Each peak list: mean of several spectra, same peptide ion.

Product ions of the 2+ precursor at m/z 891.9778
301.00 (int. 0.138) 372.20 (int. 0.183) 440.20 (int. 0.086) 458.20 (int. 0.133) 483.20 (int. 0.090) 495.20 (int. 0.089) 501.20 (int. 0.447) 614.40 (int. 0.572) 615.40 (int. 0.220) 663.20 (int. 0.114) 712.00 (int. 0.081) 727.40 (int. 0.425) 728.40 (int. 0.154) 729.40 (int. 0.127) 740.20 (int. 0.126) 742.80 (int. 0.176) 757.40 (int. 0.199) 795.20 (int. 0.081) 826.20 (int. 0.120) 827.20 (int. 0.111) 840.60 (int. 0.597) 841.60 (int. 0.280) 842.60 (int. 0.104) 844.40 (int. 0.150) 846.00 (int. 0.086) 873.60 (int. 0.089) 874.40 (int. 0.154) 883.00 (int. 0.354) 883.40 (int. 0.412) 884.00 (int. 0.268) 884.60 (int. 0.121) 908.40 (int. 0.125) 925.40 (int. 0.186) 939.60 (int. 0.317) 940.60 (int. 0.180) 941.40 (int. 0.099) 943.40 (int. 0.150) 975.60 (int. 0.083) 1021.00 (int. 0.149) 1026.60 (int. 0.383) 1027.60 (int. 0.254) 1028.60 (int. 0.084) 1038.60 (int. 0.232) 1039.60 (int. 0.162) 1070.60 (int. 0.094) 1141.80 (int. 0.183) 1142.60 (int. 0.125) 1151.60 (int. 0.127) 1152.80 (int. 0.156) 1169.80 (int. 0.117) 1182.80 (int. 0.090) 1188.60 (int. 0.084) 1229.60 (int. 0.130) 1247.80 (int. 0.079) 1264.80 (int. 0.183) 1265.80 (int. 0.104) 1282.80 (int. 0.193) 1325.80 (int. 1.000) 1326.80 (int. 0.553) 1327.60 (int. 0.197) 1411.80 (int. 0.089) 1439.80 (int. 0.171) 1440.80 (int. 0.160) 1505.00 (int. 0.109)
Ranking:
1. LTENPSDSVLLLEAGPK (99%)
PTMs: none; Monoisotopic mass: 1781.9411 Da; Explained intensity: 71%; Cleavages seen: 11 of 16
Explained peaks: 301.00 y3, 372.20 y4, 440.20 b4-H2O, 458.20 b4, 483.20 y5-H2O, 501.20 y5, 614.40 y6, 615.40 y6 13C, 727.40 y7, 728.40 y7 13C, 740.20 b7-NH3, 757.40 b7, 840.60 y8, 841.60 y8 13C, 844.40 b8, 883.40 parent-H2O^2, 925.40 b9-H2O, 939.60 y9, 940.60 y9 13C, 943.40 b9, 1026.60 y10, 1027.60 y10 13C, 1038.60 b10-H2O, 1039.60 b10-H2O 13C, 1141.80 y11, 1151.60 b11-H2O, 1169.80 b11, 1264.80 b12-H2O, 1265.80 b12-H2O 13C, 1282.80 b12, 1325.80 y13, 1326.80 y13 13C, 1411.80 b13, 1439.80 y14, 1440.80 y14 13C

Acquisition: Sampled organism(s): Danio rerio. Fragmentation mode: CID. MS2 resolution: low (0.5 m/z tolerance).